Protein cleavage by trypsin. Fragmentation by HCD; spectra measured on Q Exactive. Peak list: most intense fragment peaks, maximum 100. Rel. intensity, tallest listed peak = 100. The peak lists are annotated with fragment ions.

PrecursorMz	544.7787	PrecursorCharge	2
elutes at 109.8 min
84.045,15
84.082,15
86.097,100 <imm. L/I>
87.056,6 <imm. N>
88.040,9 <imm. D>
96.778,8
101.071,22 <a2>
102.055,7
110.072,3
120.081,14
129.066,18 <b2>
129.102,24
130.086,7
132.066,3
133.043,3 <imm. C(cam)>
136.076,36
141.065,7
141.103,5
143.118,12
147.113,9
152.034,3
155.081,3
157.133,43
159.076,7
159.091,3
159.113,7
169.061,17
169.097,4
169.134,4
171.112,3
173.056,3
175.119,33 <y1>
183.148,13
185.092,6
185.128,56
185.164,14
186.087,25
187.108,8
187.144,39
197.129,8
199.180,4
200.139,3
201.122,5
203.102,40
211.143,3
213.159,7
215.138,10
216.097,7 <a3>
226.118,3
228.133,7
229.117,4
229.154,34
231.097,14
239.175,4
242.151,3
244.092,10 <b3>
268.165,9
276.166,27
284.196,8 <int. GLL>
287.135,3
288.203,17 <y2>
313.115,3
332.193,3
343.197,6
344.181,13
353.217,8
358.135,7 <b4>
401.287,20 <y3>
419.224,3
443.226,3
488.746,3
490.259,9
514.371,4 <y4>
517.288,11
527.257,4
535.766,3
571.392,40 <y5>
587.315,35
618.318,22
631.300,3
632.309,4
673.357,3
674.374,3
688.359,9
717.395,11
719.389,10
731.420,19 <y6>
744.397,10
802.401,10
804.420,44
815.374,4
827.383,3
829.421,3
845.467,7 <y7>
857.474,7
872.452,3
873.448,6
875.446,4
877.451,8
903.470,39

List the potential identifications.
AGDNC[Carbamidomethyl]GLLLR [firm, 99%]

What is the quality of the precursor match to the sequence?
The m/z should be 544.7795 in theory, so the error is -1.5 ppm.

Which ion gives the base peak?
The ion imm. L/I gives the peak at m/z 86.097; it corresponds to the immonium ion of leucine or isoleucine.

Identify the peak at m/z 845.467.
mz=845.467; ion=y7; description=the last 7 residues (NCGLLLR), charge 1+